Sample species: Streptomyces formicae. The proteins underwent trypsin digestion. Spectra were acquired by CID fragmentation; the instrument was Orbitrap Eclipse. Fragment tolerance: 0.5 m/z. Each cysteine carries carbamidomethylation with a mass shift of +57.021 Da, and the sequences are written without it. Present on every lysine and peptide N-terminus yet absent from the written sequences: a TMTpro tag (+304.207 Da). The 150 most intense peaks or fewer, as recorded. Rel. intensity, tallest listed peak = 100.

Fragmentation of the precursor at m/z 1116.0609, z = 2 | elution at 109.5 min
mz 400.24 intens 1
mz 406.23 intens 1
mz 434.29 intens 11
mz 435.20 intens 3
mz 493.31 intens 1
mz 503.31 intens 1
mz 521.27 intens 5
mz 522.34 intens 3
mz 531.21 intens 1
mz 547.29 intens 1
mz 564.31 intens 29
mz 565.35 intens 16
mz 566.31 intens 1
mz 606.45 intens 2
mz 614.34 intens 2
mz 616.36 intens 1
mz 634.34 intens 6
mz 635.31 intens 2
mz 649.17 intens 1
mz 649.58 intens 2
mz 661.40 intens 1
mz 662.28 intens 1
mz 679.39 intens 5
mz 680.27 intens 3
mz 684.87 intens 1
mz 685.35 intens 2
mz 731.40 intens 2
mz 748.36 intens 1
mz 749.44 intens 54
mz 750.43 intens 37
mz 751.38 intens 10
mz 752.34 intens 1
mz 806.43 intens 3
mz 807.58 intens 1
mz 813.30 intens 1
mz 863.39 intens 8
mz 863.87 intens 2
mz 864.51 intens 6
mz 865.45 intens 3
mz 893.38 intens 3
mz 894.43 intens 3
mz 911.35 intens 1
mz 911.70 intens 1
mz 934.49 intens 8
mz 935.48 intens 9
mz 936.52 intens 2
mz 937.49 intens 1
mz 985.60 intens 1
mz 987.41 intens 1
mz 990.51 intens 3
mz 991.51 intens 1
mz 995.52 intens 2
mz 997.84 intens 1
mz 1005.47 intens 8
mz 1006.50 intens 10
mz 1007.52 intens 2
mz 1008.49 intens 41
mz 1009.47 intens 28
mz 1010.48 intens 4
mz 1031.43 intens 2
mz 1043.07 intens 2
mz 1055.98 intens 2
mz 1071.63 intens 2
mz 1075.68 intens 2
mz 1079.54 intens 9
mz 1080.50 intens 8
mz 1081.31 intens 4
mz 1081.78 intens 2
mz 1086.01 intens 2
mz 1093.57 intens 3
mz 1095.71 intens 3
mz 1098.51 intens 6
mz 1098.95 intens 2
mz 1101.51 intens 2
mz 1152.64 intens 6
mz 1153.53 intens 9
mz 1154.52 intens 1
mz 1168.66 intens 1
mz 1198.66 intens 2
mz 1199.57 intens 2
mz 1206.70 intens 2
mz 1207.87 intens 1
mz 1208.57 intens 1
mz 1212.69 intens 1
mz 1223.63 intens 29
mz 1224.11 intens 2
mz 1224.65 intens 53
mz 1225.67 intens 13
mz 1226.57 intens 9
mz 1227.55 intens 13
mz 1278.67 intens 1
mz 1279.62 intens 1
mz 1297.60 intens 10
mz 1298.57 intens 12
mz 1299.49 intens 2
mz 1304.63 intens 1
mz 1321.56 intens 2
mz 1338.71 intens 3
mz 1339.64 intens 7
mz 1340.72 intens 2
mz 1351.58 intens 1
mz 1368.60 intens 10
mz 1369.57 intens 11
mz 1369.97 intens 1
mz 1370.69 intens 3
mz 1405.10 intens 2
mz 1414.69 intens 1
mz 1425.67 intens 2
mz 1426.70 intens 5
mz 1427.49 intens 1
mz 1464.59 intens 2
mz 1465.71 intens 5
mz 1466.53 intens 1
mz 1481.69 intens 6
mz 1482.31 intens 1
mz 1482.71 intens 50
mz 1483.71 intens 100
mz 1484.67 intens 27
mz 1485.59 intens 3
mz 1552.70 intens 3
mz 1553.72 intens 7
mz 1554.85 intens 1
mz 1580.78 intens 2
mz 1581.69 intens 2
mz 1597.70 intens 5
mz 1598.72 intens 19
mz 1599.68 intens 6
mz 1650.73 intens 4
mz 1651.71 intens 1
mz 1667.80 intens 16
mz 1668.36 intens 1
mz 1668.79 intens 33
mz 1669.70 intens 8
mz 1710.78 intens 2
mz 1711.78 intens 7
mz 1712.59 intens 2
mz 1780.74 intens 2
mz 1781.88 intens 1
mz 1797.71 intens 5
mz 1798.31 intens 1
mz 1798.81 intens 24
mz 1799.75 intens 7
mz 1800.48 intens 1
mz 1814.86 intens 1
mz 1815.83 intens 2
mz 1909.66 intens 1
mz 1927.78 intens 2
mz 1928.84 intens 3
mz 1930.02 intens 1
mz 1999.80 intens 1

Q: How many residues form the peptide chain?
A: 18 residues.

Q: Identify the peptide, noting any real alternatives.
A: ESLDGSDAFAALADFLER, 99%

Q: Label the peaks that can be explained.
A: b_1 = 434.29 | b_1 isotope = 435.20 | b_2 = 521.27 | y_4 = 564.31 | a_3 = 606.45 | b_3 = 634.34 | b_3 isotope = 635.31 | y_5 = 679.39 | y_5 isotope = 680.27 | b_4-H2O = 731.40 | b_4 = 749.44 | b_5 = 806.43 | b_5 isotope = 807.58 | y_7 = 863.39 | b_6 = 893.38 | y_8 = 934.49 | b_7-H2O = 990.51 | b_7-H2O isotope = 991.51 | y_9 = 1005.47 | b_7 = 1008.49 | b_7 isotope = 1009.47 | b_8 = 1079.54 | b_8 isotope = 1080.50 | y_10 = 1152.64 | a_9 = 1198.66 | y_11 = 1223.63 | b_10 = 1297.60 | y_12-NH3 = 1321.56 | y_12 = 1338.71 | b_11 = 1368.60 | b_11 isotope = 1369.57 | y_14-NH3 = 1465.71 | y_14-NH3 isotope = 1466.53 | b_12 = 1481.69 | y_14 = 1482.71 | b_13 = 1552.70 | y_15 = 1597.70 | b_14-NH3 = 1650.73 | b_14-NH3 isotope = 1651.71 | b_14 = 1667.80